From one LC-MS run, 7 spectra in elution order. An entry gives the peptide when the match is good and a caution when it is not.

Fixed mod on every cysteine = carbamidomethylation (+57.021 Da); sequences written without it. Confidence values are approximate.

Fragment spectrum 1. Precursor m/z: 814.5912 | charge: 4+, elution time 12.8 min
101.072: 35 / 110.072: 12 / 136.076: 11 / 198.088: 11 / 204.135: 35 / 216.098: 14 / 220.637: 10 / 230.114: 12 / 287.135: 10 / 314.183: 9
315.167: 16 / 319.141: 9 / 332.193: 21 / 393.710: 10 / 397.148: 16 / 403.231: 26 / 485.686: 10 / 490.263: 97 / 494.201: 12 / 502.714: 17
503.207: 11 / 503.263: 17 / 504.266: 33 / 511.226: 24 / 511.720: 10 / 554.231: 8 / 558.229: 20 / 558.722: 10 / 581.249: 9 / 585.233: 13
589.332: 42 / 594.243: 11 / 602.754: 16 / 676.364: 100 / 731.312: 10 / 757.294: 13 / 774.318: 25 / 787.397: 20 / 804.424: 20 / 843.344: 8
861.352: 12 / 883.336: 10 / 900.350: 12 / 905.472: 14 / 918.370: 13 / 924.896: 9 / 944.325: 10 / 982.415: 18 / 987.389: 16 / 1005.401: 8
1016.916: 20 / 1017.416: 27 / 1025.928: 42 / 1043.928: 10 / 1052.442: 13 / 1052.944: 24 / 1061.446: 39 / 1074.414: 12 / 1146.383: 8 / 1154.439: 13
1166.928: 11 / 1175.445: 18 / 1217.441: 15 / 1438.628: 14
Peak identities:
y2 204.14
y3 332.19
y4 403.23
y5 490.26
y6 589.33
y7 676.36
y8 804.42
y9 905.47
y14 1438.63
y18 2+ 924.90
y19 2+ 982.42
y20 2+ 1025.93
y21 2+ 1061.45
b4 397.15
b10 2+ 502.71
b12 2+ 602.75
b21 2+ 1074.41
b23 2+ 1175.45
y3-H2O 314.18
y3-NH3 315.17
y8-NH3 787.40
y8-H2O 2+ 393.71
y20-NH3 2+ 1017.42
y21-H2O 2+ 1052.44
b8-NH3 843.34
b10-NH3 987.39
b10-NH3 2+ 494.20
b11-H2O 2+ 558.23
b11-NH3 2+ 558.72
b12-NH3 2+ 594.24
b23-NH3 2+ 1166.93
int. QS-H2O 198.09
int. QS 216.10
int. TQ 230.11
int. SAQ 287.14
immonium Q 101.07
immonium H 110.07
immonium Y 136.08
y21-H2O 2+ iso1 1052.94
First choice: DSGHRGYSGSQ(deam)ASDSEGHSEDSDTQSVSAQGK at M+1
Estimated confidence: 90%
Next best: none close
Modified residues: deamidation on Q11; Calculated monoisotopic mass: 3253.3264 Da; Bond coverage: 16 of 31; Organism: Homo sapiens

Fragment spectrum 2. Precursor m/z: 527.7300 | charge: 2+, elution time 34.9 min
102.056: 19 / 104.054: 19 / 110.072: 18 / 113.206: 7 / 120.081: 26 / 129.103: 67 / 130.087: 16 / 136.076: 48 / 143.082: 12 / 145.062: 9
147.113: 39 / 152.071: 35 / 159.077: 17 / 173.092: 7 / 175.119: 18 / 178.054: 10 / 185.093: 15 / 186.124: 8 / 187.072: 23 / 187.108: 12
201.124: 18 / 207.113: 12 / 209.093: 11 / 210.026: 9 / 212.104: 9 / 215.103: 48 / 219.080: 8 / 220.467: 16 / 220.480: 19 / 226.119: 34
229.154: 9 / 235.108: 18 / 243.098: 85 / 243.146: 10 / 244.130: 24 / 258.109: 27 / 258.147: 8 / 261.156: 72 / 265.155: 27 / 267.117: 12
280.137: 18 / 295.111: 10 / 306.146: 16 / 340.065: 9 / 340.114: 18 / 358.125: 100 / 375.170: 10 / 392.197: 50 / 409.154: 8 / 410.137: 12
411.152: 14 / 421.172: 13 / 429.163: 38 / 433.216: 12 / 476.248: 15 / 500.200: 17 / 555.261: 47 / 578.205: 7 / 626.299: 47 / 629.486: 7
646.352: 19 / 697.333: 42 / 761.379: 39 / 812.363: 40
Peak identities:
y1 147.11
y2 261.16
y3 392.20
y4 555.26
y5 626.30
y6 697.33
y7 812.36
b2 243.10
b3 358.13
b4 429.16
b5 500.20
y1-H2O 129.10
y1-NH3 130.09
y2-H2O 243.15
y2-NH3 244.13
y3-NH3 375.17
b3-H2O 340.11
b4-H2O 411.15
a2 215.10
int. AA 143.08
int. DA-CO 159.08
int. DA 187.07
int. AY-CO 207.11
int. AY 235.11
int. DAA 258.11
int. YM-CO 267.12
int. YM 295.11
int. AAY 306.15
int. YMN 409.15
int. DAAY 421.17
immonium M 104.05
immonium Y 136.08
First choice: (fo)-DVDAAYMNK
Estimated confidence: 90%
Next best: none close
Modified residues: formylation on the N-terminus; Calculated monoisotopic mass: 1053.4437 Da; Mass error: +1.6 ppm; Bond coverage: 7 of 8; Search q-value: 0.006

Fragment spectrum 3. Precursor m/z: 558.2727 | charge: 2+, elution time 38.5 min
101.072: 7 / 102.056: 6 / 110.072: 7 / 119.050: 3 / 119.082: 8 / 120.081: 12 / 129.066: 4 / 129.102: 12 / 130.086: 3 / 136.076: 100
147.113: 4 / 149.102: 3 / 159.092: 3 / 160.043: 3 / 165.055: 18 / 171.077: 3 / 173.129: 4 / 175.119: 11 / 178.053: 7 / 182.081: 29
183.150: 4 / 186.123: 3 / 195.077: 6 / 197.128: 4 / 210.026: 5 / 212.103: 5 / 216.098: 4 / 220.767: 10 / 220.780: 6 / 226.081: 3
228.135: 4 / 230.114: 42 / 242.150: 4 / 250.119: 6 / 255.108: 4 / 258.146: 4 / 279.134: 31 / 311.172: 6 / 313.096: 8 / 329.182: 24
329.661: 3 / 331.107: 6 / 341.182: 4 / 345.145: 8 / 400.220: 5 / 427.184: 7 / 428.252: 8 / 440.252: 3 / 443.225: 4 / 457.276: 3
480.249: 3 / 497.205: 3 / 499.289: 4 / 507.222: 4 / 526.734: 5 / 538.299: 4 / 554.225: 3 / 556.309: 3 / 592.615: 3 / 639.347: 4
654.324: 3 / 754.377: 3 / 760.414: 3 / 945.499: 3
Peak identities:
y1 182.08
y2 345.15
b2 230.11
b3 329.18
b4 428.25
b5 499.29
b6 556.31
b2-H2O 212.10
b3-H2O 311.17
b6-H2O 538.30
b7-H2O 639.35
b8-NH3 754.38
int. AG 129.07
int. TN 216.10
int. QV 228.14
immonium Q 101.07
immonium Y 136.08
First choice: TQVVAGTNYY
Estimated confidence: 99%
Next best: none close
Modified residues: none; Calculated monoisotopic mass: 1114.5295 Da; Mass error: +1.2 ppm; Bond coverage: 7 of 9; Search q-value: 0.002; Organism: Homo sapiens; Termini: one end was not made by the enzyme

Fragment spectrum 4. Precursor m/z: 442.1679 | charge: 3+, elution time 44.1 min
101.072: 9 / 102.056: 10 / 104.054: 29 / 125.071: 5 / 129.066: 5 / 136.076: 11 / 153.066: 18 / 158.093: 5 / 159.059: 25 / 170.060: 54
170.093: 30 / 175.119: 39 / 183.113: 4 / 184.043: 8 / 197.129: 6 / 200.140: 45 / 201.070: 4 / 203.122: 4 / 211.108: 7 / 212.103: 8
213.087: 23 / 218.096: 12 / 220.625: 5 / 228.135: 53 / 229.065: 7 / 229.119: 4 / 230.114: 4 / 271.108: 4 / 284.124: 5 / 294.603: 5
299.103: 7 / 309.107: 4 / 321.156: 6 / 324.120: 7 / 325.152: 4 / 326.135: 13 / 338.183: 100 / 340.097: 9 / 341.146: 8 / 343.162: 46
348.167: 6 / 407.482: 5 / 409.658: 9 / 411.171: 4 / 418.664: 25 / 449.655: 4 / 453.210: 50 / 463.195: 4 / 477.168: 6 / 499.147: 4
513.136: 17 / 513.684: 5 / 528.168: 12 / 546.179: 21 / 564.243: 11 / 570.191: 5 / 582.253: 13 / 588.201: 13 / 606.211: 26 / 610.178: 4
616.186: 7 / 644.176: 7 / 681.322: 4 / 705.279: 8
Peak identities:
y1 175.12
y2 338.18
y3 453.21
y4 582.25
y5 681.32
b4 513.14
b5 644.18
y1-NH3 158.09
y2-NH3 321.16
y4-H2O 564.24
b2-NH3 229.07
a2 218.10
int. D(al)MVE 499.15
immonium Q 101.07
immonium E 102.06
immonium M 104.05
immonium Y 136.08
First choice: NMQDMVEDYR and an aluminium ion in place of three protons (+23.958 Da), position not fixed by the fragments
Estimated confidence: 90%
Next best: none close
Organism: Homo sapiens

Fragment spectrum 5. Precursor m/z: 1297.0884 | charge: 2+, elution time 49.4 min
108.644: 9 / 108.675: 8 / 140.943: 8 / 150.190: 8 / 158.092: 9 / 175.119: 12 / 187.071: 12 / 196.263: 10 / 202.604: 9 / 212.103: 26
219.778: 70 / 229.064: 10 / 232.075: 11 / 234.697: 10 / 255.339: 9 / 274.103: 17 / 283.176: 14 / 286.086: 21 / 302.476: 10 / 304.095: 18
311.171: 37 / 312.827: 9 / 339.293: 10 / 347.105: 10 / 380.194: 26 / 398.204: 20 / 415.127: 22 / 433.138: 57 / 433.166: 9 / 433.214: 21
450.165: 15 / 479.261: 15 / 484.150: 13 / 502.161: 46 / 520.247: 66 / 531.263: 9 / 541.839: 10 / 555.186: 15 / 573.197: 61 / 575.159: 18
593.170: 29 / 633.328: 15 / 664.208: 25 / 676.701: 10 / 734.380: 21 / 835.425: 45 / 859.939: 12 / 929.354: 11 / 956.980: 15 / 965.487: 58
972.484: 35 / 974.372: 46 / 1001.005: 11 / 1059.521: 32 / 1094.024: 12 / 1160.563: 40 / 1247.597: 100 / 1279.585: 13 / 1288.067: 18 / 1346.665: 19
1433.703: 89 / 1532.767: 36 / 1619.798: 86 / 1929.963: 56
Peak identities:
y1 175.12
y5 433.21
y6 520.25
y7 633.33
y8 734.38
y9 835.43
y10 972.48
y11 1059.52
y12 1160.56
y13 1247.60
y14 1346.67
y15 1433.70
y16 1532.77
y17 1619.80
y18 2+ 859.94
y20 1929.96
y20 2+ 965.49
y21 2+ 1001.01
b3 304.10
b4 433.14
b5 593.17
b6 664.21
b9 974.37
y1-NH3 158.09
y20-NH3 2+ 956.98
b2-H2O 229.06
b3-H2O 286.09
b4-H2O 415.13
b5-H2O 575.16
int. GE 187.07
int. PN 212.10
int. CA 232.08
int. SGE 274.10
int. PNV 311.17
int. GEC 347.11
int. PNVS 398.20
First choice: (fo)-MSGECAPNVSVSVSTSHTTISGGGSR
Estimated confidence: 80%
Next best: MS(fo)GECAPNVSVSVSTSHTTISGGGSR, 5%
Organism: Homo sapiens

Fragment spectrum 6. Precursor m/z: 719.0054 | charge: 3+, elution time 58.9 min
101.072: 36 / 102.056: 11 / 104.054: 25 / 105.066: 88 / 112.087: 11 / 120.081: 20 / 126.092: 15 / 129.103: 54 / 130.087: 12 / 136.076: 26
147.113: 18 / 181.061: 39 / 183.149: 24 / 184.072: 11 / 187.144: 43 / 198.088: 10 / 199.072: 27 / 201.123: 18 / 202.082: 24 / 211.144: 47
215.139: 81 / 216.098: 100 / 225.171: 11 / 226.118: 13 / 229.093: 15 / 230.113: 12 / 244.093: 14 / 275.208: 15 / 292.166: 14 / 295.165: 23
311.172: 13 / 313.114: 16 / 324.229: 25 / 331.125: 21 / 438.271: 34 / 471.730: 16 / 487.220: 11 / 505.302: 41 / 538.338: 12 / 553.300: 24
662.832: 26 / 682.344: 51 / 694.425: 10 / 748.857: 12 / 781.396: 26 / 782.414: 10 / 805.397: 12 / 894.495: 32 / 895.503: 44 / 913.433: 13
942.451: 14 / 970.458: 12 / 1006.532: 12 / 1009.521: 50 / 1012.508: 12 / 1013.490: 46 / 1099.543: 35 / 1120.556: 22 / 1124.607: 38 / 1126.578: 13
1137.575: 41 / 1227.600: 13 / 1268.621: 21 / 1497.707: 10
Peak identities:
y1 147.11
y2 275.21
y3 438.27
y4 553.30
y5 682.34
y7 894.50
y8 1009.52
y9 1137.58
y10 1268.62
y12 2+ 748.86
y13 2+ 805.40
y15 2+ 913.43
y16 2+ 970.46
b2 216.10
y1-H2O 129.10
y1-NH3 130.09
y9-NH3 1120.56
b2-H2O 198.09
b2-NH3 199.07
b3-NH3 313.11
int. NSE 331.13
immonium Q 101.07
immonium E 102.06
immonium M 104.05
immonium Y 136.08
First choice: SQNSELNNMQDLVEDYKK
Estimated confidence: 99%
Next best: none close
Modified residues: none; Calculated monoisotopic mass: 2153.9899 Da; Mass error: +2.1 ppm; Bond coverage: 13 of 17; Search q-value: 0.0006; Organism: Homo sapiens; Termini: one end was not made by the enzyme

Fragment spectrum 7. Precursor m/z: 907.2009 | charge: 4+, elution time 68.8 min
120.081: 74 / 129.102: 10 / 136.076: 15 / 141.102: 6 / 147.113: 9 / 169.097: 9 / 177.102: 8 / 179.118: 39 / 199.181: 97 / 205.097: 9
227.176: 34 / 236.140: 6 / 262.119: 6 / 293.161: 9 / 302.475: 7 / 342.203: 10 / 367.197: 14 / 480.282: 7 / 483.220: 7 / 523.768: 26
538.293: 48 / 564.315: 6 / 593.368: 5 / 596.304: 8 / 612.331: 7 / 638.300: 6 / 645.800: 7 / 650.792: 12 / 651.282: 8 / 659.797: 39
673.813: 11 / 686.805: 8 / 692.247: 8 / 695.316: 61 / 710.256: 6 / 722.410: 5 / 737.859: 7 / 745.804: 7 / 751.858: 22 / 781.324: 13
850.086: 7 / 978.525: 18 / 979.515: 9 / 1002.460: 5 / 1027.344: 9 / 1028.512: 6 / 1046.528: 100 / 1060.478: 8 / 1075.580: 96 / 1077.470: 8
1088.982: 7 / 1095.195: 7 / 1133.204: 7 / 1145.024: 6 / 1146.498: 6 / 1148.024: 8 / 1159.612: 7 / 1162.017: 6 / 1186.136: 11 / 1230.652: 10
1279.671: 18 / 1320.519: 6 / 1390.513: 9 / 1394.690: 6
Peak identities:
y1 147.11
y3 367.20
y4 480.28
y5 593.37
y6 722.41
y9 978.53
y10 1075.58
y10 2+ 538.29
y12 1279.67
y13 1394.69
y22 2+ 1186.14
y31 3+ 1133.20
b2 227.18
b3 342.20
y1-H2O 129.10
a2 199.18
int. PA-CO 141.10
int. PA 169.10
int. GF-CO 177.10
int. GF 205.10
int. PAGQE 483.22
int. PAGQEL 596.30
immonium F 120.08
immonium Y 136.08
First choice: IIDSDEGPECHPPVKVIQSQDGFPAGQELLGYK at M+2
Estimated confidence: 90%
Next best: none close
Modified residues: only the fixed ones; Calculated monoisotopic mass: 3622.7614 Da; Bond coverage: 12 of 32; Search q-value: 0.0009; Organism: Homo sapiens

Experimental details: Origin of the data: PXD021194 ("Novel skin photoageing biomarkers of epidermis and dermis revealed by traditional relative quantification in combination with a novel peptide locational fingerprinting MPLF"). Material from Homo sapiens was analysed. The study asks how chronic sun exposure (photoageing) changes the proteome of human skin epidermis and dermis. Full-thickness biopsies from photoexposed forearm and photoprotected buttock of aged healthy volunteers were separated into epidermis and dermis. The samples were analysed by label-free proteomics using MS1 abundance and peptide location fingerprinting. Conditions of this sample: material: skin epidermis. Proteolysis was carried out with trypsin. The mass spectrometer used was Q Exactive, with HCD as the fragmentation method.